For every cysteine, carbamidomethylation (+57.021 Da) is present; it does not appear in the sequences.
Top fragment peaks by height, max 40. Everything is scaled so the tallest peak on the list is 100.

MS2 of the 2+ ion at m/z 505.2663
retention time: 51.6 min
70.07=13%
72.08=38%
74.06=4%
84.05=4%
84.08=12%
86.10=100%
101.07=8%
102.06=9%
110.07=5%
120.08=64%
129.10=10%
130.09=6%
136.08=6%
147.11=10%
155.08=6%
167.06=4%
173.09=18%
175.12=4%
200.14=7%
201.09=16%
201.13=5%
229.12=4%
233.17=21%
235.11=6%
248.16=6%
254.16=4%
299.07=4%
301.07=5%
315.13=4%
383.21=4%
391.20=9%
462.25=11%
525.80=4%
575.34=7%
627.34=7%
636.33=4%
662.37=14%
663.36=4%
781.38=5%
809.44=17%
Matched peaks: 175.12 is y1 +R; 462.25 is y3 +WT; 575.34 is y4 +I; 662.37 is y5 +S; 809.44 is y6 +F; 201.09 is b2 +AE; 173.09 is a2; 201.13 is internal SI; 235.11 is internal FS; 74.06 is immonium T; 84.05 is immonium E-H2O; 86.10 is immonium L/I; 102.06 is immonium E; 120.08 is immonium F
Top hit: AEFSIWTR 99%
Modified residues: none | Precursor mass error: +15.0 ppm | Termini: one end was not made by the enzyme | Order not shown by the fragments: A1-E2, W6-T7

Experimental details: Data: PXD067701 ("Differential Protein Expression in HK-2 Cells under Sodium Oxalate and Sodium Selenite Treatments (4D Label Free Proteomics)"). This sample is of Homo sapiens origin. Experimental condition: strain: HK-2; material: cells; treatment: sodium oxalate. The enzyme used for digestion was trypsin. For these measurements the instrument was Q Exactive and fragmentation was done by HCD.